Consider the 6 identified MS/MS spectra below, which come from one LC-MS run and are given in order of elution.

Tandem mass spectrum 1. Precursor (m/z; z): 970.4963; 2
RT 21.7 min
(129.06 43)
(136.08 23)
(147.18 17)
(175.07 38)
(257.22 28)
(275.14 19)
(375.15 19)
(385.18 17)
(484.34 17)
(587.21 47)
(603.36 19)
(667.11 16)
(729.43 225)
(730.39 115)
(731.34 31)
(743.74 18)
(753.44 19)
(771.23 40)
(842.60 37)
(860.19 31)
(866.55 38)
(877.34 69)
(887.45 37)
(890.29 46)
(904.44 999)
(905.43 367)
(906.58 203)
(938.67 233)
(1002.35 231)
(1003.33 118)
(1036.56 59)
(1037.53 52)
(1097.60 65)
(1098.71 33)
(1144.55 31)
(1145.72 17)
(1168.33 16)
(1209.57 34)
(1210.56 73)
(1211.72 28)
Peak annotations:
y1 +K	147.18
y2 +K	275.14
y5 +AEQ	603.36
y9	1097.60
y10 +L	1210.56
b3 +AM[Oxidation]R	375.15
y1-H2O	129.06
y2-H2O	257.22
y7-H2O	877.34
immonium Y	136.08
y9 M+1	1098.71
y10 M+1	1211.72
Candidate: AM[Oxidation]RELLLSDEYAEQKK
Match confidence: 90%
Error: +3.1 ppm
Residues the ladder does not order: A1-R3, E4-L6, S8-Y11, A12-Q14

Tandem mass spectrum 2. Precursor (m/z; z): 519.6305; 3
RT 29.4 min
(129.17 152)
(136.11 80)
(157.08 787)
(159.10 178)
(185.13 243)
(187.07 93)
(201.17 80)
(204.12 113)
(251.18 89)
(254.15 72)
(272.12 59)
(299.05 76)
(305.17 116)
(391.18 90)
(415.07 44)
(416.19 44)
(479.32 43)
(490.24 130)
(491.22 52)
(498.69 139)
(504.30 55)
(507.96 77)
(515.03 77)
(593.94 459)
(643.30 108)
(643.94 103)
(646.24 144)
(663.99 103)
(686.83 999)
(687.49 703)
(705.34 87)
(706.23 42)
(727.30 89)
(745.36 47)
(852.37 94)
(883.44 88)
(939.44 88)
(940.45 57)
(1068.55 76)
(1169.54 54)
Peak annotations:
y2 +GK	204.12
y3 +T	305.17
y5 +GQ	490.24
y7 +GV	646.24
y8 +V	745.36
y10^2 +RI	507.96
y12^2 +GD	593.94
y13^2 +V	643.30
y14^2 +S	686.83
b2 +AI	185.13
b3 +S	272.12
y1-H2O	129.17
y2-NH3	187.07
y12-NH3	1169.54
b3-H2O	254.15
a2	157.08
y5 M+1	491.22
Candidate: AISVGDRIVGVGQTGK
Match confidence: 99%
Error: +0.9 ppm
Residues the ladder does not order: A1-I2, G5-D6, R7-I8, G10-V11, G12-Q13, G15-K16

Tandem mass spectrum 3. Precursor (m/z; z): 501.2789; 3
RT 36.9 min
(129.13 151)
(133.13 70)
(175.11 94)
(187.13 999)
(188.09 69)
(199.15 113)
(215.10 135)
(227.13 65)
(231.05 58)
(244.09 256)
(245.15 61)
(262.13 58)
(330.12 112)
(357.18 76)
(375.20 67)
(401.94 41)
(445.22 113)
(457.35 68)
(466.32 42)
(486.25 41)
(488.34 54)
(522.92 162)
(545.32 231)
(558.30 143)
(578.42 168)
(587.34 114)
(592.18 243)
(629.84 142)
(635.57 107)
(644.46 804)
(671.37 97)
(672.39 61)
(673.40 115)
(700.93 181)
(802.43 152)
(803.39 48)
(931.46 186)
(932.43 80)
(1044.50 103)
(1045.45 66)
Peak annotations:
y1 +R	175.11
y2 +S	262.13
y3 +I	375.20
y4 +L	488.34
y5 +G	545.32
y6 +K	673.40
y7 +E	802.43
y7^2	401.94
y8 +E	931.46
y8^2	466.32
y9 +L	1044.50
y9^2	522.92
y11^2 +DQ	644.46
y12^2 +L	700.93
b2 +TL	215.10
b3 +D	330.12
y2-H2O	244.09
y3-H2O	357.18
y8-H2O^2	457.35
a2	187.13
y7 M+1	803.39
y8 M+1	932.43
y9 M+1	1045.45
Candidate: TLDQLEEKGLISR
Match confidence: 99%
Error: +0.1 ppm
Residues the ladder does not order: none

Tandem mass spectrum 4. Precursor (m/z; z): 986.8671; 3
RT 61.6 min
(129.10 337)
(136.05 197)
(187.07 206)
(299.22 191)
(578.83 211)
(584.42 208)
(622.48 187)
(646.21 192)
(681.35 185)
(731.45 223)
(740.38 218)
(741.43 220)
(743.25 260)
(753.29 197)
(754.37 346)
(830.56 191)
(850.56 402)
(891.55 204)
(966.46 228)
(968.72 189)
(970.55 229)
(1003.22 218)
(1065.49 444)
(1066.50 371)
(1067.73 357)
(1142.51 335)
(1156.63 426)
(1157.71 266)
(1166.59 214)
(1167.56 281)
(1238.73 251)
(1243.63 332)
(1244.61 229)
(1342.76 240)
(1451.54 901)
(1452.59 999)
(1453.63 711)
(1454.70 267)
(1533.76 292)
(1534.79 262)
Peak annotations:
y6	731.45
y7 +V	830.56
y10 +PND	1156.63
y10^2	578.83
y11 +S	1243.63
y11^2	622.48
y12 +V	1342.76
b11	1167.56
b11^2	584.42
b12 +A	1238.73
b20^2	1065.49
y1-H2O	129.10
immonium Y	136.05
y10 M+1	1157.71
y11 M+1	1244.61
Candidate: AIMVNGRVVNIASYQVSPNDVVSIREK
Match confidence: 90%
Error: +1.3 ppm
Residues the ladder does not order: A1-I11, S13-Q15, P18-D20, V22-K27

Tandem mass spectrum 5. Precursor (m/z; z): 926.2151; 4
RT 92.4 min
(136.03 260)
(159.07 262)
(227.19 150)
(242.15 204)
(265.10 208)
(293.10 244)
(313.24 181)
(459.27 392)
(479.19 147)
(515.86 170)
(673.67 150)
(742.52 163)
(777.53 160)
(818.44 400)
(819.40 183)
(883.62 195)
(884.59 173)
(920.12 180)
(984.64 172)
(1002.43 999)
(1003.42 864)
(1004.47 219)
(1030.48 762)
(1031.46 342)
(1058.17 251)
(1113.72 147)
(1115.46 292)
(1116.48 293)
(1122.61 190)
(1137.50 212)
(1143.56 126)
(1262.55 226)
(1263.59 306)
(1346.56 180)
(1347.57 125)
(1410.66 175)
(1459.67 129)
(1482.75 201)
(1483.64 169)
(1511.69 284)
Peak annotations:
y4	459.27
y7 +PFD	818.44
y9 +PD	1030.48
y9^2	515.86
y10 +I	1143.56
y13 +PEI	1482.75
y14^2 +A	777.53
y17^2 +AVD	920.12
y18^2 +E	984.64
y19^2 +F	1058.17
y31^3	1137.50
b2 +YE	293.10
b3 +W	479.19
b12	1346.56
b12^2	673.67
b13 +I	1459.67
a2	265.10
immonium Y	136.03
immonium W	159.07
y7 M+1	819.40
y9 M+1	1031.46
b12 M+1	1347.57
y13 M+1	1483.64
Candidate: YEWVQTRSPAGAIQFEAVDAPEIIPDPFDPSKK
Match confidence: 90%
Error: -2.7 ppm
Residues the ladder does not order: Y1-E2, V4-A12, A17-D19, P21-I23, P25-D26, P27-D29, P30-K33

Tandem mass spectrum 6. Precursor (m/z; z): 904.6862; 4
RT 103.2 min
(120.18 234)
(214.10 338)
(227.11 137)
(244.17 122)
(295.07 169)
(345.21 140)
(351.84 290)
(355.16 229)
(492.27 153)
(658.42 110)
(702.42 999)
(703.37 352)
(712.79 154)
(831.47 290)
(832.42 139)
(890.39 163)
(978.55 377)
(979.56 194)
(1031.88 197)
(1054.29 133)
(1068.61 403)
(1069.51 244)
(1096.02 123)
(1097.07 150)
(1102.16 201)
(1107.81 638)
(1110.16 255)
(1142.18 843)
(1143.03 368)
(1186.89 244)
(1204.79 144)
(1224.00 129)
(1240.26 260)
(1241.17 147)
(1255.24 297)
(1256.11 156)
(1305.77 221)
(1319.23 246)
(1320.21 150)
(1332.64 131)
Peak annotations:
y3 +GLR	345.21
y4 +F	492.27
y6 +PL	702.42
y6^2	351.84
y7 +E	831.47
y8 +F	978.55
y11 +PEQ	1332.64
y20^2	1204.79
y21^2 +A	1240.26
y22^2 +M	1305.77
y26^3	1031.88
y28^3 +NL	1107.81
b2 +FM[Oxidation]	295.07
b15^2	890.39
b18^2 +LNE	1068.61
b19^2 +F	1142.18
b21^2 +PE	1255.24
b22^2 +Q	1319.23
b28^3	1110.16
b18^3 or b12^2	712.79
immonium F	120.18
y6 M+1	703.37
y7 M+1	832.42
y8 M+1	979.56
Candidate: FM[Oxidation]NLAFQHMADTAERLNEFPEQFEPLFGLR with an M+1 precursor
Match confidence: 90%
Residues the ladder does not order: F1-M2, N3-L4, A5-H8, D11-R15, L16-E18, P20-E21, P25-L26, L29-R30

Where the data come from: Digested with trypsin. Instrument: Orbitrap Fusion; fragmentation: HCD. The fragment scans are low resolution (about ±0.5 m/z).